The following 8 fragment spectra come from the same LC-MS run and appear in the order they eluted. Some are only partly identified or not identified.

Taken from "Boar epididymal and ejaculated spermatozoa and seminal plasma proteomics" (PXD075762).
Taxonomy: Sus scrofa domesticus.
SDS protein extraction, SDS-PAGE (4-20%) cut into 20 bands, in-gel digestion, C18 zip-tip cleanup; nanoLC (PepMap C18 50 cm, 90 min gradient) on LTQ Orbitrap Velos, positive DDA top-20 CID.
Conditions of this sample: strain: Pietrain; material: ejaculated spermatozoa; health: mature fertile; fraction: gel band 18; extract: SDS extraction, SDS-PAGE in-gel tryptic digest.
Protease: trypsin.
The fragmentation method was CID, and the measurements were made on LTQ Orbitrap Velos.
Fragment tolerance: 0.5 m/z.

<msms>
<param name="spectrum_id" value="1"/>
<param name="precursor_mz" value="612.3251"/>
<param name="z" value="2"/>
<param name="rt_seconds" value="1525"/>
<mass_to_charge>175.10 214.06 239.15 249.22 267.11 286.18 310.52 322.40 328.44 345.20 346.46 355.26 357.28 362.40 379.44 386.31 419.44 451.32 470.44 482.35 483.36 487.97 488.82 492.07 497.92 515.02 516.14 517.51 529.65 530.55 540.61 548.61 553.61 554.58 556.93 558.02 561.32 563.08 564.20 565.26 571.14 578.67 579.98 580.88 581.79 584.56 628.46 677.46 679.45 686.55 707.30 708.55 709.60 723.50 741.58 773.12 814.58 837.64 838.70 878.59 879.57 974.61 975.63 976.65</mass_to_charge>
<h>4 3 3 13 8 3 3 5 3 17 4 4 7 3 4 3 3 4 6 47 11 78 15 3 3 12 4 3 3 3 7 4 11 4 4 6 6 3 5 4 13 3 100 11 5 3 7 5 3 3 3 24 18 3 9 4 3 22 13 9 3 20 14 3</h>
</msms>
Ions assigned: 175.10 [y1], 249.22 [b2], 345.20 [y3], 386.31 [b3], 482.35 [y4], 483.36 [y4 M+1], 487.97 [y8++], 515.02 [b4], 516.14 [b4 M+1], 628.46 [b5], 708.55 [y6], 723.50 [b6-H2O], 741.58 [b6], 837.64 [y7], 838.70 [y7 M+1], 878.59 [b7], 879.57 [b7 M+1], 974.61 [y8], 975.63 [y8 M+1]
Sequences that fit:
1. TM(+15.99)HELIHGLR via the M+1 peak - 99%
Monoisotopic mass: 1221.6288 Da | Backbone bonds with an ion: 7 of 9 | Protein: Profilin (PFN3, K4IWU4) | Measured neutral mass: 1222.636 Da (M+1 peak)

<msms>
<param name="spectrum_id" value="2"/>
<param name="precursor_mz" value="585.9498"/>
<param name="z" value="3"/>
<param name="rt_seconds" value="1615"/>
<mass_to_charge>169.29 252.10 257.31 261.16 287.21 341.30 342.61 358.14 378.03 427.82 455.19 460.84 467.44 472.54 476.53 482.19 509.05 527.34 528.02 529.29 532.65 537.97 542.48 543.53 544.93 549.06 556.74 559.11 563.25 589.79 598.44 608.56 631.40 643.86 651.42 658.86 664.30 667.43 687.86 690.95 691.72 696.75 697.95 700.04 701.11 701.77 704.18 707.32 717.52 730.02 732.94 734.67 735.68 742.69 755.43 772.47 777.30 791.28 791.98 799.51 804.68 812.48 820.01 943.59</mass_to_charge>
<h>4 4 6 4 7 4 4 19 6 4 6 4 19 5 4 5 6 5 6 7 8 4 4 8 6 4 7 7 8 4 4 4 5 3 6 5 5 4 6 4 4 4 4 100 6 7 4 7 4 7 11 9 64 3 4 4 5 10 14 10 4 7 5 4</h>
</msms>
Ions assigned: 261.16 [y2], 287.21 [b3], 358.14 [b4], 631.40 [y5], 651.42 [y11++], 700.04 [y12++], 735.68 [y13++], 799.51 [y14++]
Sequences that fit:
1. TGQAPGFSYTDANK(+57.02)NK - 35%
2. something else - 65%
Measured neutral mass: 1754.828 Da

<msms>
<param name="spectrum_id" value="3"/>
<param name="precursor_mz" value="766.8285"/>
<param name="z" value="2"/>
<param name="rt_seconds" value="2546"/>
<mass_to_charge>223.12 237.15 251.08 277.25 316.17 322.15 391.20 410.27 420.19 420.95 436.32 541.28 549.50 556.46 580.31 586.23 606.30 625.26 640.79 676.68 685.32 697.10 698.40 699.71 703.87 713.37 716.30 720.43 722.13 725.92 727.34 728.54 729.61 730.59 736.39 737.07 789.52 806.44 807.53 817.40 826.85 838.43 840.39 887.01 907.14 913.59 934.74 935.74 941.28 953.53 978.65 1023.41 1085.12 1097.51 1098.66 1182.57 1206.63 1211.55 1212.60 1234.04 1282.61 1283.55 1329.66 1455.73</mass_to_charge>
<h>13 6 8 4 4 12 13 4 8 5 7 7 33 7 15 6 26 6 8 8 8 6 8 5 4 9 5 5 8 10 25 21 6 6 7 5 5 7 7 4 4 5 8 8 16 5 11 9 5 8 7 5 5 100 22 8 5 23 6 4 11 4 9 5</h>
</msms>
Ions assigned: 223.12 [a2], 251.08 [b2], 316.17 [y2-NH3], 322.15 [b3], 420.19 [y3], 436.32 [b4], 549.50 [y8++], 580.31 [y4], 606.30 [y9++], 727.34 [y5], 806.44 [b7], 840.39 [y6], 953.53 [b8], 1097.51 [y8], 1098.66 [y8 M+1], 1182.57 [b10-H2O], 1211.55 [y9], 1212.60 [y9 M+1], 1282.61 [y10], 1283.55 [y10 M+1]
Sequences that fit:
1. SYANPC(+57.02)IFC(+57.02)SE(+57.02)K - 40%
2. SYANPC(+57.02)IFC(+57.02)SEK(+57.02) - 35%
3. something else - 25%
Measured neutral mass: 1531.642 Da

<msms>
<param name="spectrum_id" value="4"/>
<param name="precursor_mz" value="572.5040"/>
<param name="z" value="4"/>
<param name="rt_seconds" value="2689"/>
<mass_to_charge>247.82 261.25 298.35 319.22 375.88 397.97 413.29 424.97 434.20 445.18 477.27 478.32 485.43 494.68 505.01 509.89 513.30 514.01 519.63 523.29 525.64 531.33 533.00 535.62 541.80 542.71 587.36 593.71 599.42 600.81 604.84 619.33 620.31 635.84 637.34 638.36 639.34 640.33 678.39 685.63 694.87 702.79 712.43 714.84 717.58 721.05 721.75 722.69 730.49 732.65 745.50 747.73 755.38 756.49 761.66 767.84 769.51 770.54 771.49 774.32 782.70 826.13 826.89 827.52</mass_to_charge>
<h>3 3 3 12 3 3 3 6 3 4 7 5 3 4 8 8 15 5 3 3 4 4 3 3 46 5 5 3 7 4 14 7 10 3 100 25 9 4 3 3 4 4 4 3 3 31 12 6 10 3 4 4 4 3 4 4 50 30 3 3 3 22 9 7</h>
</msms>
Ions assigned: 319.22 [y3], 477.27 [y5], 485.43 [b4], 513.30 [b12+++], 637.34 [y6], 638.36 [y6 M+1], 721.05 [b11++], 769.51 [b12++], 826.13 [b13++]
Sequences that fit:
1. SHLFFC(+57.02)TREM(+15.99)DPIC(+57.02)GTN(+0.98)GK - 40%
2. something else - 60%
Measured neutral mass: 2285.987 Da

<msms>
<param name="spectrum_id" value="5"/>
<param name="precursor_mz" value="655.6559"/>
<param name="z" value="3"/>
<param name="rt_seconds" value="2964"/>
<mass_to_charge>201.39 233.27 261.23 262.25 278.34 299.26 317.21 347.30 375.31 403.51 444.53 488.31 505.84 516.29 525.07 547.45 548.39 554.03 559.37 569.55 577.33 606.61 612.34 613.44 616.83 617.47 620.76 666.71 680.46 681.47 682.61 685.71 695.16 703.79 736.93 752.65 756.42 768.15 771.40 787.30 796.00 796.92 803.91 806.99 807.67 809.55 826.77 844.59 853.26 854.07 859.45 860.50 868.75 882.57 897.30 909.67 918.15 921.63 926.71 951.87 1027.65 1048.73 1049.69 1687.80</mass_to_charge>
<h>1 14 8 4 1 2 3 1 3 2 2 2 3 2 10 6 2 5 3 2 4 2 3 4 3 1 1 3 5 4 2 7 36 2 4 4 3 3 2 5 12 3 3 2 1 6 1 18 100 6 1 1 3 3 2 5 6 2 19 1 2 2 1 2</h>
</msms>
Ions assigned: 233.27 [a2], 261.23 [b2], 375.31 [b3], 525.07 [y13-H2O+++], 547.45 [y4], 548.39 [y4 M+1], 554.03 [y8++], 559.37 [b5-H2O], 577.33 [b5], 666.71 [y10++], 695.16 [y11++], 752.65 [y12++], 796.00 [y13++], 844.59 [b14-H2O++ or y14-NH3++], 853.26 [y14++ or b14++], 859.45 [b8], 921.63 [y7], 926.71 [y15++]
Sequences that fit:
1. IFNSDGPQK(+57.02)DC(+57.02)VWTIK - 60%
2. something else - 40%
Measured neutral mass: 1963.946 Da

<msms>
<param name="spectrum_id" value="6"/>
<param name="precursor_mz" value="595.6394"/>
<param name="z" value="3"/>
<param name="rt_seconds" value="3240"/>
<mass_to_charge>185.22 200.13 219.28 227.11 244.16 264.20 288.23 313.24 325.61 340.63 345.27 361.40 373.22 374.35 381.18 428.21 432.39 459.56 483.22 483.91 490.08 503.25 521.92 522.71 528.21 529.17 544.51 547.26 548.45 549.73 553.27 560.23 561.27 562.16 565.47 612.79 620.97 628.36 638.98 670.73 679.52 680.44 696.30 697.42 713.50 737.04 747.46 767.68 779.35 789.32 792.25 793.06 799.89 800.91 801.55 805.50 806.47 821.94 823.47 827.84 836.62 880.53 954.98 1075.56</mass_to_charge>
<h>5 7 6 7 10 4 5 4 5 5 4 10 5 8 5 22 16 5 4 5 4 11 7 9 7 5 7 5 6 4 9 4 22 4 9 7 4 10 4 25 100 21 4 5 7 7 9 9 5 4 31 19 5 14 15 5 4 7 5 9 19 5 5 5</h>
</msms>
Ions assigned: 185.22 [b2], 313.24 [b3], 361.40 [y2], 374.35 [y5++], 428.21 [b4], 432.39 [y3], 561.27 [y4], 562.16 [y4 M+1], 670.73 [y11-H2O++], 679.52 [y11++], 737.04 [y12++], 747.46 [y5], 767.68 [b7], 792.25 [y13-H2O++], 800.91 [y13++], 836.62 [y14++], 880.53 [b8], 1075.56 [y9]
Sequences that fit:
1. IAQDPK(+57.02)GLGTWEAWR - 65%
2. something else - 35%
Measured neutral mass: 1783.896 Da

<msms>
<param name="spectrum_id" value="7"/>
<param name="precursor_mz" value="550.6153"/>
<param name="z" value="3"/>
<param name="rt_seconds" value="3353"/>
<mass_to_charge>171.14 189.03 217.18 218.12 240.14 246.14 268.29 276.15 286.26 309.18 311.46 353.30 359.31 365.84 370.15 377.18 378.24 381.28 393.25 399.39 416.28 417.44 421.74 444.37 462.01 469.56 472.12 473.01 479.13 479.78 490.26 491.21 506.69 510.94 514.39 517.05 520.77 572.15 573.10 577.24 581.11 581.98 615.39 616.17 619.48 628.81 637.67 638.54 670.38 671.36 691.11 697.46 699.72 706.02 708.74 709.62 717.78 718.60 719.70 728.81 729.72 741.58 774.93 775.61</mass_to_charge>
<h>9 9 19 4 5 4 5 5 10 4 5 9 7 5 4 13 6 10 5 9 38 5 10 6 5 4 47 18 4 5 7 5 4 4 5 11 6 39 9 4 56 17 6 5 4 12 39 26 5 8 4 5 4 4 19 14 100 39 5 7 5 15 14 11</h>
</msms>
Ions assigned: 189.03 [a2 or b3++], 217.18 [b2], 377.18 [b3], 416.28 [y4], 417.44 [y4 M+1], 421.74 [y8++], 472.12 [y9++], 490.26 [b4], 517.05 [y13+++], 581.11 [y10++], 615.39 [y6], 637.67 [y11++], 717.78 [y12++], 774.93 [y13++]
Sequences that fit:
1. TDC(+57.02)IW(+31.99)TILAKPGSR - 90%
Monoisotopic mass: 1648.8243 Da | Precursor error: -0.1 ppm | Backbone bonds with an ion: 8 of 13 | Measured neutral mass: 1648.824 Da

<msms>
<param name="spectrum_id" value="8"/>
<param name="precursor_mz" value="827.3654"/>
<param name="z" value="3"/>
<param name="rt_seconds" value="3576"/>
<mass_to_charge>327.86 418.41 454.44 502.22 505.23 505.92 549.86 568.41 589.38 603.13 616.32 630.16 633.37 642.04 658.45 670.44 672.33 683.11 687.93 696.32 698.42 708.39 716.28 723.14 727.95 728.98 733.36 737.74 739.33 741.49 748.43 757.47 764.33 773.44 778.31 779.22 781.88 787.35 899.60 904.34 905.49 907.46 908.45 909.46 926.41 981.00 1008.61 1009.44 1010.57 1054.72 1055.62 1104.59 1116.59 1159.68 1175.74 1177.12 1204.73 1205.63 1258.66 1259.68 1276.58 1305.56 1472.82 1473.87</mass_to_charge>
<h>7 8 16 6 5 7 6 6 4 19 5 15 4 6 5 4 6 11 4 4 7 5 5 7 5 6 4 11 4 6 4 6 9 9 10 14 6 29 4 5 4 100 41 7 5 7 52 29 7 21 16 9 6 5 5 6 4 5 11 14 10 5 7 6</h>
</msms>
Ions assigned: 418.41 [y3], 454.44 [y7++], 589.38 [b6-H2O], 603.13 [y10++], 630.16 [b10-H2O++], 683.11 [y11++], 696.32 [y5], 787.35 [b13++], 907.46 [y7], 908.45 [y7 M+1], 981.00 [y15++], 1008.61 [y8], 1009.44 [y8 M+1], 1054.72 [y16++], 1116.59 [b9], 1204.73 [y10], 1258.66 [b10-H2O], 1259.68 [b10-NH3], 1276.58 [b10], 1472.82 [b12], 1473.87 [b12 M+1]
Sequences that fit:
1. EGSVFSKYW(+31.99)C(+57.02)PVTPNYDQDR - 40%
2. something else - 60%
Measured neutral mass: 2479.074 Da